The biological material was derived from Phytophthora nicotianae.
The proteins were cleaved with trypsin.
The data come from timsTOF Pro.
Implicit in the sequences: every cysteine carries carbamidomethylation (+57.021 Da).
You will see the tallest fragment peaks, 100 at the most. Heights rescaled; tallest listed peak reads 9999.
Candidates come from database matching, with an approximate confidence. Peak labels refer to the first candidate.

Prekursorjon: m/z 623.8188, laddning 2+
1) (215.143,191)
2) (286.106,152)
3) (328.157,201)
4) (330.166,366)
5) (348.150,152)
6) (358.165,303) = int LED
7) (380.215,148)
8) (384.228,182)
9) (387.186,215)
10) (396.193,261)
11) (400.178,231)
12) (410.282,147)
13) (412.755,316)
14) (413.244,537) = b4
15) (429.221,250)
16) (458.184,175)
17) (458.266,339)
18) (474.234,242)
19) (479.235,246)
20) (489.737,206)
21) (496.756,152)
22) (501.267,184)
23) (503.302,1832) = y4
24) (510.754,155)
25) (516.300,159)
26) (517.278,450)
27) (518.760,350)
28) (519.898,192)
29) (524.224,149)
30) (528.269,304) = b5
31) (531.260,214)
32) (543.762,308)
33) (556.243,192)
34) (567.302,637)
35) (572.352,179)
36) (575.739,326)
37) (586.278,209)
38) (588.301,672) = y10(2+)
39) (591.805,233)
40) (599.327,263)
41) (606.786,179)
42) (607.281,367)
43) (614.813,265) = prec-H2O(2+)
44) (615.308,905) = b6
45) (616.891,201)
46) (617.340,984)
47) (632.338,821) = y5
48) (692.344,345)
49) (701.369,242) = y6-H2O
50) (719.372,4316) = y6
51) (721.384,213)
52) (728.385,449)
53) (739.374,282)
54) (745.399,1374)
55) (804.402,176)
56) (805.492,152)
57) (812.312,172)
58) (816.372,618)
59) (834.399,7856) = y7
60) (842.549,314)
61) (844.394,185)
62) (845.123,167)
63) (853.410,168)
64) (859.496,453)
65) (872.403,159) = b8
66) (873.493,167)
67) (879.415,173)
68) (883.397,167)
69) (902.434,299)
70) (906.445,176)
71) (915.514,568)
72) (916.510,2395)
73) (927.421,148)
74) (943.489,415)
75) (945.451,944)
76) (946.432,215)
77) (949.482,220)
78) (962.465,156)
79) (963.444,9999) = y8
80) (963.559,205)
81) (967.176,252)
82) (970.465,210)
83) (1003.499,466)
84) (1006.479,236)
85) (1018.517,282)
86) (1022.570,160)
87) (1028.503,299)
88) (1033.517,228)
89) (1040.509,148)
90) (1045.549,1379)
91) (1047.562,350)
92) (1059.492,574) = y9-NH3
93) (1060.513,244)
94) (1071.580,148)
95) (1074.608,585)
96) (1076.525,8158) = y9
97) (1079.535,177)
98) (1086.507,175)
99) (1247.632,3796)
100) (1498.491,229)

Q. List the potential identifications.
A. AVLEDSEQSLR - 0.99

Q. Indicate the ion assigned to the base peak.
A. That's y8 at m/z 963.444, in other words the last 8 residues (EDSEQSLR), charge 1+.

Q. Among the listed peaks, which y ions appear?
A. y4, y5, y6, y7, y8, y9 and y10.

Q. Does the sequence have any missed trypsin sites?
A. No missed sites.

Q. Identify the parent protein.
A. UDP-glucose:glycoprotein glucosyltransferase (L914_17161, W2MIB0), residues 840 to 850; number of other genes with the same peptide: 2.